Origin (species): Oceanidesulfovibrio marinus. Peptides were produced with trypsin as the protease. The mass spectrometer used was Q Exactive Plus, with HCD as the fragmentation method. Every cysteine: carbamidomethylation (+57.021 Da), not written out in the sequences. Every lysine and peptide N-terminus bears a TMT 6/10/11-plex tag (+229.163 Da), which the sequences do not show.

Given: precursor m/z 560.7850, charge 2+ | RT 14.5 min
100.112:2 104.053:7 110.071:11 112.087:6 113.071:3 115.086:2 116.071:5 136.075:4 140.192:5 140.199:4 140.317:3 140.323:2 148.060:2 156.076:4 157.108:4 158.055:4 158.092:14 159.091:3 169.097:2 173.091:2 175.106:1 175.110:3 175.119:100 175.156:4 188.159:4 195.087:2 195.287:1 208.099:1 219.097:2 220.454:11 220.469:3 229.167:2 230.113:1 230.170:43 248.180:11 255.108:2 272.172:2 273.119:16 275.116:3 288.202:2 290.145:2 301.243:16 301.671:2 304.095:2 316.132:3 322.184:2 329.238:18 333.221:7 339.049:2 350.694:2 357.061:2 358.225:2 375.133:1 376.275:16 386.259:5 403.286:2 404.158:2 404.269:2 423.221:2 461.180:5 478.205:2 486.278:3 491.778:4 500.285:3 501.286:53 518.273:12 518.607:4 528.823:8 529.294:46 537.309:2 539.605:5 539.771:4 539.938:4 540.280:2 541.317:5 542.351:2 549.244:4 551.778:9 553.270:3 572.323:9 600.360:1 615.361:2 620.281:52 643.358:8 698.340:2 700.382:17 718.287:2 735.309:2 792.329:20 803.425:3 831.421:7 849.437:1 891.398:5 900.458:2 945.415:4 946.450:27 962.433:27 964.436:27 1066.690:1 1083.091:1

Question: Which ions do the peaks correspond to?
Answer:
175.119 y1
290.145 y2
478.205 y4
549.244 y5
620.281 y6
735.309 y7
792.329 y8
329.238 b1
386.259 b2
501.286 b3
572.323 b4
643.358 b5
700.382 b6
831.421 b7
946.450 b8
157.108 y1-H2O
158.092 y1-NH3
273.119 y2-NH3
404.158 y3-NH3
461.180 y4-NH3
718.287 y7-NH3
301.243 a1
615.361 a5
803.425 a7
551.778 p-H2O++
304.095 GMD internal
375.133 AGMD internal
104.053 M immonium
112.087 R-NH3 immonium
230.170 tag ion

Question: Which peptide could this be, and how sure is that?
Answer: VGDAAGMDR (high)

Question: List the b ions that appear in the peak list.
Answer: b1, b2, b3, b4, b5, b6, b7 and b8.

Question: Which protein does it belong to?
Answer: NAD(P)-dependent oxidoreductase (DQK91_14375, A0A6P1ZEQ8), residues 190 to 198.